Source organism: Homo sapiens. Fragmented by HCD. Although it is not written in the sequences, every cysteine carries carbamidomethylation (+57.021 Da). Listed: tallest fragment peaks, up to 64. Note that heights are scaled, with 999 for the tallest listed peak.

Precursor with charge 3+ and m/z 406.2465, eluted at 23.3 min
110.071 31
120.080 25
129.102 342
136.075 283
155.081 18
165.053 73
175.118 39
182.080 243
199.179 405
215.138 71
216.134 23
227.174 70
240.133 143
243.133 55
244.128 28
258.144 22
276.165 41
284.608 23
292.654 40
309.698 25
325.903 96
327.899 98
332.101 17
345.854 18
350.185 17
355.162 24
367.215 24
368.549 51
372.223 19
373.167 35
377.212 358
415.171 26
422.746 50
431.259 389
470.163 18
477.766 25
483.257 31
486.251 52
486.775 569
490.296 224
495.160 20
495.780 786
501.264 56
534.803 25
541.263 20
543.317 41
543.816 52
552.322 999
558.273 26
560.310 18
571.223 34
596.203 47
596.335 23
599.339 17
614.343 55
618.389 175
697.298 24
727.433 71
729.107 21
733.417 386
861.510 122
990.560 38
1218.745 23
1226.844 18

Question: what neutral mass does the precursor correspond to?
M = (m/z − 1.00728) × 3 = 1215.718 Da.

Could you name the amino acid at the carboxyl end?
Arginine, symbol R.

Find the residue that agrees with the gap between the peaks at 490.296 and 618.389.
The spacing comes out at 128.093. That corresponds to lysine (K), residue mass 128.095.

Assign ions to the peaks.
y1 +R (175.118) | y2 +T (276.165) | y3 +T (377.212) | y4 +I (490.296) | y5 +K (618.389) | y5^2 (309.698) | y6 +D (733.417) | y6^2 (367.215) | y7 +K (861.510) | y7^2 (431.259) | y8 +E (990.560) | y8^2 (495.780) | y9^2 +I (552.322) | y9^3 (368.549) | b2 +II (227.174) | b5 +EKD (599.339) | b6 +K (727.433) | y7-NH3^2 (422.746) | y8-H2O^2 (486.775) | y9-H2O^2 (543.317) | a2 (199.179) | internal-IT (215.138) | internal-KD-CO (216.134) | internal-EK-H2O (240.133) | internal-IE (243.133) | internal-KD (244.128) | internal-EK (258.144) | internal-EKD-H2O (355.162) | internal-KDK (372.223) | internal-EKD (373.167) | internal-IEKD (486.251) | internal-EKDK (501.264) | y9-H2O^2+i (543.816)

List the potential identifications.
1. IIEKDKITTR | 0.99